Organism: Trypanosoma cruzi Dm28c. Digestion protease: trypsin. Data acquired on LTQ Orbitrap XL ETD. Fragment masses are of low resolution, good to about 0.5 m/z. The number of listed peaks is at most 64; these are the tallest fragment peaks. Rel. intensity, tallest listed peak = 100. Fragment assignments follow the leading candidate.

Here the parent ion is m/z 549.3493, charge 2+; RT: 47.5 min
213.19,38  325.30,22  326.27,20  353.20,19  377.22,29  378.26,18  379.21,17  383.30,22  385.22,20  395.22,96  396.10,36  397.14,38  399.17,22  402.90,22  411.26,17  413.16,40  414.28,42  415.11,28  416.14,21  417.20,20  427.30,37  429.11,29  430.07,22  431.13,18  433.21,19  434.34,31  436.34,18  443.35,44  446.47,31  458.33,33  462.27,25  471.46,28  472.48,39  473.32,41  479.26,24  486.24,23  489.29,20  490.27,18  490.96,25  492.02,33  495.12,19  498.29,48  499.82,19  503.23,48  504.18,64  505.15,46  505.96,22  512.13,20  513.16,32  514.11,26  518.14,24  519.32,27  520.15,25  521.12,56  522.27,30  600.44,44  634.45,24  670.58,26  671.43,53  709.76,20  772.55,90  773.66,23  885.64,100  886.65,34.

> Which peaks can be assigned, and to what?
503.23,y5
600.44,y6
671.43,y7
772.55,y8
885.64,y9
443.35,y9^2
499.82,y10^2
213.19,b2
427.30,b4
498.29,b5
773.66,y8 isotope
886.65,y9 isotope

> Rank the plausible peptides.
VLLTAPIVGSK - firm, 99%

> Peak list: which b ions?
b2, b4 and b5.

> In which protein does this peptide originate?
ADP/ATP translocase (TCDM_05432, V5BEB6), residues 154 to 164.